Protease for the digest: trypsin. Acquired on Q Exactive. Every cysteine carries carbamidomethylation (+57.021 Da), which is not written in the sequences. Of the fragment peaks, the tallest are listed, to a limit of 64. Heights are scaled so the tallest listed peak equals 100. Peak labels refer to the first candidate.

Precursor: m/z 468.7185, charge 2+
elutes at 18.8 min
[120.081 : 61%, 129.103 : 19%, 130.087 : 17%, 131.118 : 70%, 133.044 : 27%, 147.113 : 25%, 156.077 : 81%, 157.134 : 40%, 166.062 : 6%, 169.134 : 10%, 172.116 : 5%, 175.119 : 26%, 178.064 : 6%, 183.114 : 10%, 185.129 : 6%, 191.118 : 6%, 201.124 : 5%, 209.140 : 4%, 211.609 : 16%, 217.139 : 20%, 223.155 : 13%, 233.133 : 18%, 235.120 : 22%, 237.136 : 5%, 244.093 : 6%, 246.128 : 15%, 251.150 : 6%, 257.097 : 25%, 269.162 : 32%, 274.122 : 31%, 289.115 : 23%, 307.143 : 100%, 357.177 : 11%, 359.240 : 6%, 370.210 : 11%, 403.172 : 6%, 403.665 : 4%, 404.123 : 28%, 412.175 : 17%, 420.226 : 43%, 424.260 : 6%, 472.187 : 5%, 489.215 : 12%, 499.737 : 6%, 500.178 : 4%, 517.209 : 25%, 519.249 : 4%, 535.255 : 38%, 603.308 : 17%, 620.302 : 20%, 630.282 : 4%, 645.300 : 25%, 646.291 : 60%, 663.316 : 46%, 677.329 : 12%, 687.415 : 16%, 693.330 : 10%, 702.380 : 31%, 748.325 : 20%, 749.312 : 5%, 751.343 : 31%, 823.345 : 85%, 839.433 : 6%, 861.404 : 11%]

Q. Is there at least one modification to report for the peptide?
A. No, none to report.

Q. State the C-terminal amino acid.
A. K, lysine.

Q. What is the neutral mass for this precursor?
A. 935.422 Da = 2 × (m/z − 1.00728).

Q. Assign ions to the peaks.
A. y1 (147.113), y2 (307.143), y3 (420.226), y4 (535.255), y5 (663.316), y6 (823.345), y6^2 (412.175), b2 (274.122), b4 (517.209), y1-18 (129.103), y1-17 (130.087), y5-18 (645.300), y5-17 (646.291), y6-18^2 (403.172), y6-17^2 (403.665), b4-17 (500.178), a2 (246.128), a4 (489.215), internal QDI (357.177), internal CQD (404.123), Imm-C(cam) (133.044)

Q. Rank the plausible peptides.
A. LCQDICK
Chance of being right: 0.99
Also possible: none

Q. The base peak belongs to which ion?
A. Identity of m/z 307.143: y2 - the last 2 residues (CK), charge 1+.

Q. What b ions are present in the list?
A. b2 and b4.

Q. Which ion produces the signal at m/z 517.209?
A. That peak, m/z 517.209, is b4: the first 4 residues (LCQD), charge 1+.

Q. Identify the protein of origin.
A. N-acetylmuramoyl-L-alanine amidase (BruAb1_1439, Q57C65), residues 137 to 143.